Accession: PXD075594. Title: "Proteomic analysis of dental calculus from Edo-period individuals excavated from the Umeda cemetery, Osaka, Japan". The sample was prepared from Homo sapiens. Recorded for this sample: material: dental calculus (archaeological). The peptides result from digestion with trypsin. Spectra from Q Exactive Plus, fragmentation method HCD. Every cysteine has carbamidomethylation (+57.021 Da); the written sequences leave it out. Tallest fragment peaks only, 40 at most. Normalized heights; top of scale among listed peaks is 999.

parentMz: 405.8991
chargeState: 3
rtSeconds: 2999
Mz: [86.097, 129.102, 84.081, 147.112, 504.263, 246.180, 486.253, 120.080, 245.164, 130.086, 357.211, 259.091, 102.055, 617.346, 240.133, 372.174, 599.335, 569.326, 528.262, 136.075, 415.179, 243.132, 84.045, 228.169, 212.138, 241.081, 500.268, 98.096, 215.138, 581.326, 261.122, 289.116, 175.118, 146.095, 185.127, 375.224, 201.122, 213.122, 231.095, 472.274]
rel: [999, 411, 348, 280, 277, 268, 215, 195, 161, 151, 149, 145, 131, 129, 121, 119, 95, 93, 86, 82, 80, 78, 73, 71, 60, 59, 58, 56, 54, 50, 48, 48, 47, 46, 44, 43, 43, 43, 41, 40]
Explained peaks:
84.045 → imm E-H2O
84.081 → imm K-NH3
86.097 → imm L/I
102.055 → imm E
129.102 → y1-H2O
130.086 → y1-NH3
147.112 → y1
215.138 → int EL-CO
228.169 → b2
231.095 → int Q[+0.9840]E-CO
241.081 → int Q[+0.9840]E-H2O
243.132 → int EL
246.180 → y2
259.091 → int Q[+0.9840]E
357.211 → b3
372.174 → int Q[+0.9840]EL
375.224 → y3
486.253 → b4
500.268 → int KQ[+0.9840]EL
504.263 → y4
581.326 → b5-H2O
599.335 → b5
617.346 → y5
Best hit: VKQ[+0.9840]ELLEEVK
How sure: 95%
Share of listed intensity explained: 77%
Cleavages seen: 8 of 9
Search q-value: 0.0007
Taxon: Homo sapiens
Order taken from the database: V1-K2